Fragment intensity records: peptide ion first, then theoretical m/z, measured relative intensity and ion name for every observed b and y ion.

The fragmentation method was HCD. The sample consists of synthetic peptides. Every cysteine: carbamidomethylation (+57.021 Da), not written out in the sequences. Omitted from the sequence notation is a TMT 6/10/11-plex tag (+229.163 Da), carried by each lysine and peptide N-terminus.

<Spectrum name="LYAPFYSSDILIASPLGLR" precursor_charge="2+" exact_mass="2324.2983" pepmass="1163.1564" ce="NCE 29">
<peak_mz>175.119 343.254 345.224 506.318 555.361 577.355 642.393 674.407 713.430 821.476 826.515 874.983 910.501 939.599 984.539 1052.683 1071.571 1158.603 1167.710 1254.742 1273.630 1341.774 1386.714 1499.798 1504.837 1612.882 1651.905 1683.920 1748.958 1770.952 1819.995 1983.059</peak_mz>
<ab>0.080 0.400 0.020 0.540 0.090 1.000 0.100 0.020 0.150 0.100 0.080 0.030 0.020 0.080 0.110 0.300 0.050 0.020 0.030 0.080 0.210 0.170 0.070 0.090 0.110 0.100 0.050 0.060 0.830 0.040 0.210 0.180</ab>
<ann>"y1" "b1" "y3" "b2" "y5" "b3" "y6" "b4" "y7" "b5" "y8" "y16^2" "y17^2" "y9" "b6" "y10" "b7" "b8" "y11" "y12" "b9" "y13" "b10" "b11" "y14" "b12" "y15" "b13" "y16" "b14" "y17" "y18"</ann>
</Spectrum>

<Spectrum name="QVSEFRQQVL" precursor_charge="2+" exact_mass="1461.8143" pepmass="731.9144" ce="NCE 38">
<peak_mz>132.102 231.170 358.229 359.229 457.297 487.287 488.774 544.329 552.804 553.304 616.833 643.389 666.367 673.372 790.457 820.440 919.500 976.541 1006.532 1104.600 1105.600 1232.658</peak_mz>
<ab>0.060 0.160 1.000 0.110 0.420 0.020 0.400 0.270 0.190 0.040 0.520 0.090 0.270 0.880 0.570 0.300 0.090 0.070 0.330 0.030 0.480 0.020</ab>
<ann>"y1" "y2" "b1" "y3" "b2" "y4" "b6^2" "b3" "b7^2" "y9^2" "b8^2" "y5" "b9^2" "b4" "y6" "b5" "y7" "b6" "y8" "b7" "y9" "b8"</ann>
</Spectrum>

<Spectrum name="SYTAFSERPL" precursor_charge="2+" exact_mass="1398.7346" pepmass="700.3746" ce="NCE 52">
<peak_mz>229.155 317.202 385.256 480.266 514.298 581.313 652.350 799.419 819.436 886.451</peak_mz>
<ab>1.000 0.900 0.140 0.580 0.030 0.910 0.550 0.130 0.030 0.040</ab>
<ann>"y2" "b1" "y3" "b2" "y4" "b3" "b4" "b5" "y7" "b6"</ann>
</Spectrum>

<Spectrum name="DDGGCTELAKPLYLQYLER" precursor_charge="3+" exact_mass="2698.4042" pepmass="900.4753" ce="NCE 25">
<peak_mz>175.119 304.162 345.197 417.246 460.224 517.246 580.309 597.830 708.367 753.387 776.458 811.977 821.452 858.456 868.519 939.987 964.388 983.564 984.515 996.529 1060.559 1077.472 1120.601 1142.090 1148.509 1178.114 1194.652 1198.632 1263.154</peak_mz>
<ab>0.190 0.010 0.080 0.020 0.260 0.020 0.110 0.020 0.020 1.000 0.110 0.070 0.040 0.110 0.220 0.080 0.100 0.030 0.040 0.070 0.100 0.040 0.220 0.050 0.030 0.080 0.330 0.040 0.170</ab>
<ann>"y1" "y2" "b1" "y3" "b2" "b3" "y4" "y9^2" "y5" "b10^2" "y10^2" "y11^2" "y6" "b12^2" "y12^2" "b13^2" "b7" "y14^2" "y7" "b14^2" "b15^2" "b8" "y17^2" "b16^2" "b9" "y18^2" "y9" "b17^2" "b18^2"</ann>
</Spectrum>

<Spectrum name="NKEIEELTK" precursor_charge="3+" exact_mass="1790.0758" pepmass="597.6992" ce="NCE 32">
<peak_mz>344.213 351.239 376.276 415.760 472.302 477.323 536.824 590.407 601.345 657.887 708.411 719.450 724.442 830.514 848.493 943.598 961.577 1072.640 1090.619 1201.683 1314.767 1415.815</peak_mz>
<ab>0.080 0.150 0.290 0.900 0.550 0.510 0.680 0.400 1.000 0.450 0.230 0.370 0.140 0.090 0.400 0.040 0.220 0.060 0.070 0.090 0.050 0.020</ab>
<ann>"b1" "b2^2" "y1" "b3^2" "b4^2" "y2" "b5^2" "y3" "b6^2" "b7^2" "b8^2" "y4" "y8^2" "b3" "y5" "b4" "y6" "b5" "y7" "b6" "b7" "b8"</ann>
</Spectrum>

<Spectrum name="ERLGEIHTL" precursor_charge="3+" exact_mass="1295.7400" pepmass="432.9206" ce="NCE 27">
<peak_mz>132.102 233.150 258.161 359.213 370.208 407.735 464.277 532.806 583.330 669.357 814.462 927.546</peak_mz>
<ab>0.050 0.320 0.040 0.010 0.020 0.250 0.420 1.000 0.070 0.010 0.030 0.040</ab>
<ann>"y1" "y2" "b2^2" "b1" "y3" "b5^2" "b6^2" "b7^2" "b8^2" "y6" "b5" "b6"</ann>
</Spectrum>